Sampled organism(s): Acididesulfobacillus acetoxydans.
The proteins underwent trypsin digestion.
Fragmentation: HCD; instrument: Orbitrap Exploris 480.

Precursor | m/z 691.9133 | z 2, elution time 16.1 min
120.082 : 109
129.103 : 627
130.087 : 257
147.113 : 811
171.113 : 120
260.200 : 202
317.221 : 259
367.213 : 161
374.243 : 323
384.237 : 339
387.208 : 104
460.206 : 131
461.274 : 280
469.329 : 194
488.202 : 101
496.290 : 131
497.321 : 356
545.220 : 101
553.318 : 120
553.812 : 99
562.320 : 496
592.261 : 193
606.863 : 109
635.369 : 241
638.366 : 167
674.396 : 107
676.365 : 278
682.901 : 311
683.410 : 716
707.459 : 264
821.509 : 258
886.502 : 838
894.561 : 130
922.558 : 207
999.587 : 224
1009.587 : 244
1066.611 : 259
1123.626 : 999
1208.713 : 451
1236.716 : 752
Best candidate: IGGRIPINTSGGLK (0.99)
Formula: C60H107N19O18; Share of listed intensity explained: 85%; Backbone bonds with an ion: 11 of 13; From protein: Non-specific lipid-transfer protein (DEACI_1605, A0A8S0WFD8); Position in protein: 332-345; Protein's organism: Acididesulfobacillus acetoxydans; Residues whose order the peaks leave open: G3-R4, P6-I7
Marked peaks: y1 at 147.11, y2 at 260.20, y3 at 317.22, y4 at 374.24, y5 at 461.27, y6 at 562.32, y7 at 676.37, y9 at 886.50, y10 at 999.59, y12^2 at 606.86, y13^2 at 635.37, b2 at 171.11, b4 at 384.24, b5 at 497.32, b7 at 707.46, b8 at 821.51, b9 at 922.56, b10 at 1009.59, b11 at 1066.61, b12 at 1123.63, b13 at 1236.72, y1-18 at 129.10, y1-17 at 130.09, b4-17 at 367.21, b10-18^2 at 496.29, b12-18^2 at 553.32, a5 at 469.33, a9 at 894.56, a13 at 1208.71, precursor-18^2 at 682.90